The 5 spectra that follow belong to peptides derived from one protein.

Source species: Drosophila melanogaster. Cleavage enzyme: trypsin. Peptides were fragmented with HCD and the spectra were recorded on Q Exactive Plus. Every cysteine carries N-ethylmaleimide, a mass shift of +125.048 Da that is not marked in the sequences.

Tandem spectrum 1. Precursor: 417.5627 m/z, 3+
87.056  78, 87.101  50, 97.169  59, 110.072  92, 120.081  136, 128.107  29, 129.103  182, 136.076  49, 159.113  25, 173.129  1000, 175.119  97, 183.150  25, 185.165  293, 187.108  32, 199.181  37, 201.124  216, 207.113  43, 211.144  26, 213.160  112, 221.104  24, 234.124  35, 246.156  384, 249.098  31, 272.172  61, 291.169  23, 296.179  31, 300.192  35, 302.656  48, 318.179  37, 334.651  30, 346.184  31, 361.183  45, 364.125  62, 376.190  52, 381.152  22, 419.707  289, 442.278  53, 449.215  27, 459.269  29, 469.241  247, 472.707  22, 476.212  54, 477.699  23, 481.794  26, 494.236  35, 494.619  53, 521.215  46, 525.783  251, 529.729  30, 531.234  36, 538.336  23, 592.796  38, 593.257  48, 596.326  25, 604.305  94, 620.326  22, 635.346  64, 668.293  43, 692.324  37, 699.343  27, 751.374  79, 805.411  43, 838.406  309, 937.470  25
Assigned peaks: {"a2": 173.129, "y2": 246.156, "y7": 838.406, "internal IV-CO": 185.165, "y7^2": 419.707, "y9^2": 525.783, "y8^2": 469.241, "b2": 201.124, "immonium F": 120.081, "internal IV": 213.160, "y1": 175.119, "y5": 604.305, "y6": 751.374, "y4": 476.212, "y6^2": 376.190, "y5^2": 302.656, "y3": 361.183, "internal IVS": 300.192, "internal VS": 187.108, "y8": 937.470, "internal VS-CO": 159.113}
Proposed peptides:
#1 SLIVSFKDDAR, 99%

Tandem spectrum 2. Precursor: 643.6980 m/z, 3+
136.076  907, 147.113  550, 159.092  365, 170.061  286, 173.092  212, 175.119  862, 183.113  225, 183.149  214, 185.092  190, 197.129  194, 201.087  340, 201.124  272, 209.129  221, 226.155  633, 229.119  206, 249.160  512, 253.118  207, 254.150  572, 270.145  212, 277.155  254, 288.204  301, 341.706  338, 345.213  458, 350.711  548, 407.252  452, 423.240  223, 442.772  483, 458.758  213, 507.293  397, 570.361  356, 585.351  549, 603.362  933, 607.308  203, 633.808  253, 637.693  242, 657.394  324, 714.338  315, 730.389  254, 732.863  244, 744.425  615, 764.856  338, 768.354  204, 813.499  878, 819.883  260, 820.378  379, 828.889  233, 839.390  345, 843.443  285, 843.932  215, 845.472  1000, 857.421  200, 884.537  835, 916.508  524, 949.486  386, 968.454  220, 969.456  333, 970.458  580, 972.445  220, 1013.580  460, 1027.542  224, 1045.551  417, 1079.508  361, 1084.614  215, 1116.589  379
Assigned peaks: {"y8": 845.472, "b5": 603.362, "b7": 813.499, "b8": 884.537, "internal PK": 226.155, "y7": 744.425, "y1": 147.113, "b5-H2O": 585.351, "b6^2": 350.711, "y9": 916.508, "b8^2": 442.772, "b9": 1013.580, "y3": 345.213, "b7^2": 407.252, "y10": 1045.551, "b9^2": 507.293, "y11": 1116.589, "y5": 570.361, "internal AE": 201.087, "b6-H2O^2": 341.706, "y6": 657.394, "precursor-H2O^3": 637.693, "y10-H2O": 1027.542, "y8^2": 423.240, "b10": 1084.614, "y9^2": 458.758, "internal AT": 173.092, "internal SP": 185.092}
Proposed peptides:
#1 RVLFSPLAEATSSPKPTK, 99%

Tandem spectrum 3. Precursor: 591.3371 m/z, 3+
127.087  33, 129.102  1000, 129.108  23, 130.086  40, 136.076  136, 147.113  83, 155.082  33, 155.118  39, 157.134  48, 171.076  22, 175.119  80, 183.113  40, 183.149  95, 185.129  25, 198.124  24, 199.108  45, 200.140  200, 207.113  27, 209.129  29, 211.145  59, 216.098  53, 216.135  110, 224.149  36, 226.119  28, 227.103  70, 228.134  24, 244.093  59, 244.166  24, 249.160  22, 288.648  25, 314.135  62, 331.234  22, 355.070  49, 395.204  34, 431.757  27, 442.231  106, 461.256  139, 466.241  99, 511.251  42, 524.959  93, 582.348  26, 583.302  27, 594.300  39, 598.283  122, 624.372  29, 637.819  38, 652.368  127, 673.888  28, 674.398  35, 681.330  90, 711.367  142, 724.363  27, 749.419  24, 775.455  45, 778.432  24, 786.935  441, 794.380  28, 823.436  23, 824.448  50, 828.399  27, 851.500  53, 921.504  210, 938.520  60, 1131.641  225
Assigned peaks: {"y1-H2O": 129.102, "y15^2": 786.935, "y11": 1131.641, "y9": 921.504, "b2": 200.140, "y7": 711.367, "y9^2": 461.256, "immonium Y": 136.076, "internal PESKPI": 652.368, "y6": 598.283, "internal KPES": 442.231, "y15^3": 524.959, "y1": 147.113, "internal PES": 314.135, "b8": 851.500, "y8": 824.448, "y5": 511.251, "b2-NH3": 183.113, "y1-NH3": 130.086, "y13^2": 673.888}
Proposed peptides:
#1 AKPESKPIPIISGSGYK, 99%

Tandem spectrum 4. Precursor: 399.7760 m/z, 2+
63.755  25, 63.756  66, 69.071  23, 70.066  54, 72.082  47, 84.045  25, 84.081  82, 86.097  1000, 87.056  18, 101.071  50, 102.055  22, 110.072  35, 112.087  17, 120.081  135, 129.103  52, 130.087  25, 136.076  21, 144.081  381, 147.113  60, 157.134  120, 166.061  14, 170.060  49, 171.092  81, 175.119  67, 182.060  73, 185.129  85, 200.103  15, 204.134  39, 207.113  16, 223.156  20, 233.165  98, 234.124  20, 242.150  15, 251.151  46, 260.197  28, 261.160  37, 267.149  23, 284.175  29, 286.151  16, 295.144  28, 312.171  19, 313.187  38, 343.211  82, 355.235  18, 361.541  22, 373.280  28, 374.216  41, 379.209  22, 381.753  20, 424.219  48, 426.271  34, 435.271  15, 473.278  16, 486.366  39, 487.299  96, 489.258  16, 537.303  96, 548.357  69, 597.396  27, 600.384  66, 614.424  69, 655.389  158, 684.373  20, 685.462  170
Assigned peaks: {"immonium L/I": 86.097, "y6": 685.462, "a2": 157.134, "b2": 185.129, "immonium K-NH3": 84.081, "y5": 614.424, "y1": 147.113, "y1-H2O": 129.103, "immonium Q": 101.071, "y4": 486.366, "b3": 313.187, "b4": 426.271, "y2": 260.197, "y3": 373.280, "y5-NH3": 597.396, "y1-NH3": 130.087, "immonium Q-NH3": 84.045, "internal QLL": 355.235, "internal AQ": 200.103, "internal QL": 242.150}
Proposed peptides:
#1 IAQLLLK, 99%

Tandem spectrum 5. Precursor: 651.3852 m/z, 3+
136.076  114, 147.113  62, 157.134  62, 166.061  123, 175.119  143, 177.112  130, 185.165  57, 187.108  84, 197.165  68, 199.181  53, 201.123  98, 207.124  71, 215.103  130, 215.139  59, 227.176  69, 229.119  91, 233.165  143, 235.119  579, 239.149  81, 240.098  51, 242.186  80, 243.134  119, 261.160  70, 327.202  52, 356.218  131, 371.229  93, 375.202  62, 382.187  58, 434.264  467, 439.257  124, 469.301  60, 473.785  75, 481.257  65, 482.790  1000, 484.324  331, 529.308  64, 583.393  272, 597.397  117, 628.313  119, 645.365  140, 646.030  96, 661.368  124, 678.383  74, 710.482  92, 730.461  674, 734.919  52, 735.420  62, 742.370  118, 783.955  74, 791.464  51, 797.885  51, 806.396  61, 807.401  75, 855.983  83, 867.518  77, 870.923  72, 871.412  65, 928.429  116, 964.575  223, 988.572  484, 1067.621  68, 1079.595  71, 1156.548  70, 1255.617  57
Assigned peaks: {"y8^2": 482.790, "y6": 730.461, "internal PH": 235.119, "b8": 988.572, "y7^2": 434.264, "y4": 484.324, "y5": 583.393, "y8": 964.575, "y1": 175.119, "internal LEL": 356.218, "b3-H2O^2": 177.112, "internal LE": 243.134, "b5": 597.397, "immonium Y": 136.076, "b3": 371.229, "b6": 710.482, "y14^2": 855.983, "b2": 242.186, "y7": 867.518, "y11^2": 678.383, "y9": 1079.595, "internal PH-CO": 207.124, "internal LL": 227.176, "b9-H2O": 1067.621, "internal PHFV": 481.257, "b12^2+i": 735.420, "internal LELL": 469.301, "internal LE-CO": 215.139, "internal PHF": 382.187, "internal LL-CO": 199.181, "b12^2": 734.919, "y13^2": 791.464}
Proposed peptides:
#1 KLELLLYDPHFVPVLR, 99%

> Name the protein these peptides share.
Ankyrin repeat and LEM domain-containing protein 2 homolog (Ankle2, Q8MQX9).

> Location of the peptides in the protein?
AKPESKPIPIISGSGYK (133-149), IAQLLLK (292-298), KLELLLYDPHFVPVLR (393-408), RVLFSPLAEATSSPKPTK (512-529), SLIVSFKDDAR (755-765).

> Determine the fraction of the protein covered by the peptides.
69/1174 residues (6%).